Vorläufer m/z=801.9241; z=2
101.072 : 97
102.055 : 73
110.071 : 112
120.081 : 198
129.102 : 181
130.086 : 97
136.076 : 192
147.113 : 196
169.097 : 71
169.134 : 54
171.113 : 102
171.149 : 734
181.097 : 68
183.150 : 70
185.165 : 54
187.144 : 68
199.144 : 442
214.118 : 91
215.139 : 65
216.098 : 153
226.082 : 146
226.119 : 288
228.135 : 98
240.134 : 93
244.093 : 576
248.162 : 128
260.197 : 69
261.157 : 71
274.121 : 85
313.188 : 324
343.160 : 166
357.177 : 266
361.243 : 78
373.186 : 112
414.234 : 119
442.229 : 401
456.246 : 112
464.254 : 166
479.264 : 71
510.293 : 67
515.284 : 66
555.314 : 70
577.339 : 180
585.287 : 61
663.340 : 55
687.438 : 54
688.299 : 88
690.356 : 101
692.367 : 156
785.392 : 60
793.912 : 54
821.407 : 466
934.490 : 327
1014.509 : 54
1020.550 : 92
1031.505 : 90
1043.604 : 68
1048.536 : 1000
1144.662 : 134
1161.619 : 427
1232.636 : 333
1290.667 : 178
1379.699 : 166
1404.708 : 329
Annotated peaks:
- 1048.536: y9
- 171.149: a2
- 244.093: int NE
- 821.407: y7
- 199.144: b2
- 1161.619: y10
- 442.229: b4
- 1404.708: y12
- 934.490: y8
- 313.188: b3
- 357.177: int NEI
- 147.113: y1
- 129.102: y1-H2O
- 577.339: y5
- 1290.667: y11
- 464.254: y4
- 343.160: int VNE
- 692.367: y6
- 216.098: int NE-CO
- 226.082: int NE-H2O
- 248.162: y2
- 414.234: a4
- 456.246: int VNEI
- 228.135: int IN
- 130.086: y1-NH3
- 214.118: int VN
- 1031.505: y9-NH3
- 361.243: y3
- 102.055: Imm-E
- 555.314: b5
- 187.144: int LT-CO
- 215.139: int LT
ID: VVNEINIEDLCLTK
Confidence: 99%
PTMs: none | Theoretical neutral mass: 1601.8335 Da | Bonds covered: 12 of 13 | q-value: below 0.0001 | Source protein: CDGSH iron-sulfur domain-containing protein 2 (Cisd2, Q9CQB5) | Location: 82-95 | Taxon: Mus musculus

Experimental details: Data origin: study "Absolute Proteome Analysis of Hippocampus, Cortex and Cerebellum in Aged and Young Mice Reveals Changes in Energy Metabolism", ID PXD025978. Source organism: Mus musculus. The sample: strain: C57BL/10J; extract: SDS lysate, MED FASP LysC and trypsin digest. Proteins were subjected to digestion with trypsin. Measured on Q Exactive HF (HCD).